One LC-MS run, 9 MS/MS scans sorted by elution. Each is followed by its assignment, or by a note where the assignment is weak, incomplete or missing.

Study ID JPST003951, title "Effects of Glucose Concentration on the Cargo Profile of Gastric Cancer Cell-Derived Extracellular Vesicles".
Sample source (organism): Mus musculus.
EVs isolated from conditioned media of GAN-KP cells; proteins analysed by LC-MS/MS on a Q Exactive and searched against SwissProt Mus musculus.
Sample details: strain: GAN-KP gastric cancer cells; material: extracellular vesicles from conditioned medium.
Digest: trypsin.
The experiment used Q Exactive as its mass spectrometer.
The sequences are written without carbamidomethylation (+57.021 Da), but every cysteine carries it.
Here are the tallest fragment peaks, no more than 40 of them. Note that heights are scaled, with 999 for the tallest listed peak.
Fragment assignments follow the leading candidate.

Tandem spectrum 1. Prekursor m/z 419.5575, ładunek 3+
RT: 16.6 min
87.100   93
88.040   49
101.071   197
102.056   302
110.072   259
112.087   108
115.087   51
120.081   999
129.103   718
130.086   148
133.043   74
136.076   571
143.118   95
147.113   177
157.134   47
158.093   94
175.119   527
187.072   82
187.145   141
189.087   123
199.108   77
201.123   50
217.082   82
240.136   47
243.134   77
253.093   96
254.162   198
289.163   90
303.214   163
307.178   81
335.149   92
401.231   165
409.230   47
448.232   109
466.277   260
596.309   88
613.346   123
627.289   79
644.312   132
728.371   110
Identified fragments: 88.040 is Imm-D, 101.071 is Imm-Q, 112.087 is Imm-R-NH3, 120.081 is Imm-F, 136.076 is Imm-Y, 158.093 is y1-NH3, 175.119 is y1, 254.162 is b2, 303.214 is y2, 307.178 is y4²⁺, 401.231 is b3, 466.277 is y3, 596.309 is y4-NH3, 613.346 is y4, 627.289 is b5-NH3, 644.312 is b5, 728.371 is y5
Candidate: RPFQDFYKR - 99%
Calculated monoisotopic mass: 1255.6462 Da
Matched intensity: 56%
Taxon: Mus musculus

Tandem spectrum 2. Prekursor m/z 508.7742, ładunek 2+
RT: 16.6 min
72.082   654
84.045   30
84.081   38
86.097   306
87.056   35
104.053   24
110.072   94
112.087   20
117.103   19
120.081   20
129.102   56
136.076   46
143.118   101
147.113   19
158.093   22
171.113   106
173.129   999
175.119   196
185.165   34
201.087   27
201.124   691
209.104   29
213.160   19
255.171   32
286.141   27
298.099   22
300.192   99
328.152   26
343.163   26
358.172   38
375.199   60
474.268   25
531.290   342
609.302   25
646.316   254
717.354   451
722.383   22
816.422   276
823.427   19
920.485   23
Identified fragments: 72.082 is Imm-V, 84.045 is Imm-E-H2O, 86.097 is Imm-L/I, 112.087 is Imm-R-NH3, 143.118 is int. VA-CO, 158.093 is y1-NH3, 171.113 is int. VA, 173.129 is a2, 175.119 is y1, 185.165 is int. LV-CO, 201.087 is int. AE, 201.124 is b2, 213.160 is int. LV, 286.141 is int. VAD, 300.192 is b3, 343.163 is int. VADG, 358.172 is y3-NH3, 375.199 is y3, 474.268 is y4, 531.290 is y5, 646.316 is y6, 717.354 is y7, 816.422 is y8
Candidate: SLVADGVAER - 99%
Calculated monoisotopic mass: 1015.5298 Da
Matched intensity: 90%
Taxon: Mus musculus

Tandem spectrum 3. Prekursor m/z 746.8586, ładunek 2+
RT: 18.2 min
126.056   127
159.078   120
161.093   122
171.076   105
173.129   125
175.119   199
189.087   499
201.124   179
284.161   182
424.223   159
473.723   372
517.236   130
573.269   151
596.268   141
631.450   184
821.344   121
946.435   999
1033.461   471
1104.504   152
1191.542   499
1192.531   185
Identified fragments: 159.078 is int. SA, 161.093 is a2, 171.076 is b2-H2O, 173.129 is int. SL-CO, 175.119 is y1, 189.087 is b2, 201.124 is int. SL, 284.161 is b3-H2O, 473.723 is y8²⁺, 517.236 is y9²⁺, 573.269 is y5, 596.268 is y11²⁺, 946.435 is y8, 1033.461 is y9, 1104.504 is y10, 1191.542 is y11
Candidate: TSLSASPFEHSSSR - 99%
Calculated monoisotopic mass: 1491.6954 Da
Matched intensity: 85%
Taxon: Mus musculus

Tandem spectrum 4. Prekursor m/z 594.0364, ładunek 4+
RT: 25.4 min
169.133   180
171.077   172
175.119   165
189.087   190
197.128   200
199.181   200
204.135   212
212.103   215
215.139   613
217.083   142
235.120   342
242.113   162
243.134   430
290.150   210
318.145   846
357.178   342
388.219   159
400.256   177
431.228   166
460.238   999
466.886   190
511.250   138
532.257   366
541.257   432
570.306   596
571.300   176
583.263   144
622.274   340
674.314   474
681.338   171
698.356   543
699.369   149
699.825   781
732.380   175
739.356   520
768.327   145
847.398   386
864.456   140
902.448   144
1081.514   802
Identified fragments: 171.077 is int. TS-H2O, 189.087 is int. TS, 212.103 is int. NP, 215.139 is a2, 217.083 is int. SE, 235.120 is int. PH, 242.113 is int. SPG, 243.134 is b2, 290.150 is y5-H2O²⁺, 318.145 is int. PGY, 357.178 is b3, 431.228 is int. PGYL, 460.238 is y4, 466.886 is y12³⁺, 511.250 is b5, 532.257 is y9-H2O²⁺, 541.257 is y9²⁺, 622.274 is int. PHSYH, 674.314 is b6, 699.825 is y12²⁺, 847.398 is y7, 1081.514 is y9
Candidate: IENPGYLTSPGYPHSYHPSEK - 90%
Calculated monoisotopic mass: 2372.1073 Da
Matched intensity: 68%
Taxon: Mus musculus

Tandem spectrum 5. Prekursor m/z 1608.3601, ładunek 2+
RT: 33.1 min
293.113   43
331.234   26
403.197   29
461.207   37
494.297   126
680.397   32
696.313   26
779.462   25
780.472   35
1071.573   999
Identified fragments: 293.113 is int. YE, 331.234 is y3, 494.297 is y4, 680.397 is y6, 779.462 is y7, 1071.573 is y9
Candidate: EINLSPDSSSVIVSGLM[Oxidation]VATKYEVSVYALK - 60%; or none of these - 40%

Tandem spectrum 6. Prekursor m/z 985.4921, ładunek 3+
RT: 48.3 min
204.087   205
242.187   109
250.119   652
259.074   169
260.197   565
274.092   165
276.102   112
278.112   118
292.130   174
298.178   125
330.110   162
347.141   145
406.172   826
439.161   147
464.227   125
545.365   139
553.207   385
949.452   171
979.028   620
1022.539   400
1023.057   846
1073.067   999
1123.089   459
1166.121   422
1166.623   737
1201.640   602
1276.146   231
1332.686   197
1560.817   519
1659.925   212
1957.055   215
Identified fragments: 242.187 is y2-H2O, 250.119 is a2, 260.197 is y2, 276.102 is int. QM[Oxidation], 278.112 is b2, 292.130 is int. YQ, 298.178 is int. PSL, 347.141 is int. QM[Oxidation]A, 406.172 is b3, 545.365 is y5, 553.207 is b4, 979.028 is y18²⁺, 1022.539 is y19²⁺, 1073.067 is y20²⁺, 1166.121 is y22²⁺, 1166.623 is y22²⁺ isotope, 1201.640 is y23²⁺, 1332.686 is y12, 1560.817 is y14, 1957.055 is y18
Candidate: NYQM[Oxidation]ASVTSPSLVVECGGERVESVVIK - 90%
Calculated monoisotopic mass: 2953.4525 Da
Matched intensity: 74%
Taxon: Mus musculus

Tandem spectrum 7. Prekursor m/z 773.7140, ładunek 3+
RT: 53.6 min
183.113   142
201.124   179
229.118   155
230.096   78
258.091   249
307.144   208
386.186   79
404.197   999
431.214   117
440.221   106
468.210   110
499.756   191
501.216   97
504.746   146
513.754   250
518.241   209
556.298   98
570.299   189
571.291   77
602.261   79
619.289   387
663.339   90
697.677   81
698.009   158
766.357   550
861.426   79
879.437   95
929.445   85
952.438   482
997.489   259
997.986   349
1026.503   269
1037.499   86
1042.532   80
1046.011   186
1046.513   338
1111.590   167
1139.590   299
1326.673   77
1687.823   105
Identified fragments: 201.124 is a2, 229.118 is b2, 230.096 is int. PC-CO, 258.091 is int. PC, 307.144 is y2, 386.186 is y3-H2O, 404.197 is y3, 468.210 is y7-NH3²⁺, 501.216 is y4-NH3, 518.241 is y4, 602.261 is y5-NH3, 619.289 is y5, 697.677 is y17³⁺, 698.009 is y17³⁺ isotope, 766.357 is y6, 952.438 is y7, 997.489 is y16²⁺, 997.986 is b17-H2O²⁺, 1037.499 is y17-NH3²⁺, 1046.011 is y17²⁺, 1046.513 is y17²⁺ isotope
Candidate: LDPPNRPETSFLWFTNPCK - 90%
Calculated monoisotopic mass: 2318.1154 Da
Matched intensity: 67%
Taxon: Mus musculus

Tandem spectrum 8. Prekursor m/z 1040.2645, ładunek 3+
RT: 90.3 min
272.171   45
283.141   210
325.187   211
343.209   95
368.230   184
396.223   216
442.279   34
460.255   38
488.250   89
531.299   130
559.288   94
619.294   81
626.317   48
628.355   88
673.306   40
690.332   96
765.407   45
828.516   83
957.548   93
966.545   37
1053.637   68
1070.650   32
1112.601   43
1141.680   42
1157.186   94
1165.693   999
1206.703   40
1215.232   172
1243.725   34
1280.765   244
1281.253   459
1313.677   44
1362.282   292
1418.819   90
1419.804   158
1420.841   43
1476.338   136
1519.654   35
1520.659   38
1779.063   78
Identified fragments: 283.141 is b3, 325.187 is int. PNL, 368.230 is a4, 396.223 is b4, 488.250 is int. PNLY, 531.299 is y4, 559.288 is b5, 619.294 is int. PNLYM, 673.306 is b6-NH3, 690.332 is b6, 828.516 is y7, 957.548 is y8, 1070.650 is y9, 1141.680 is y10, 1157.186 is y21-NH3²⁺, 1165.693 is y21²⁺, 1206.703 is y22-NH3²⁺, 1215.232 is y22²⁺, 1280.765 is y23²⁺, 1362.282 is y24²⁺, 1418.819 is y25²⁺, 1779.063 is y16
Candidate: APNLYMVPQGIRPVVQLTAIEILAWGLR - 90%
Calculated monoisotopic mass: 3117.7525 Da
Matched intensity: 71%
Taxon: Mus musculus

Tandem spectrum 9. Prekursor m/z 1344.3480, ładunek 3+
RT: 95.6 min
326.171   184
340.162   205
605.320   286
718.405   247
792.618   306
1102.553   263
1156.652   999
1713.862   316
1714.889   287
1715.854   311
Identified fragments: 326.171 is int. PDI, 340.162 is int. PQN, 605.320 is y4, 718.405 is y5, 1156.652 is y9, 1713.862 is y14
Candidate: STLLEIEEWLDKLM[Oxidation]QLTEEPQNSMPDIIIWMIR - 50%; or STLLEIEEWLDKLMQLTEEPQNSM[Oxidation]PDIIIWMIR - 10%; or none of these - 40%
Too few site-determining ions to place the modification firmly.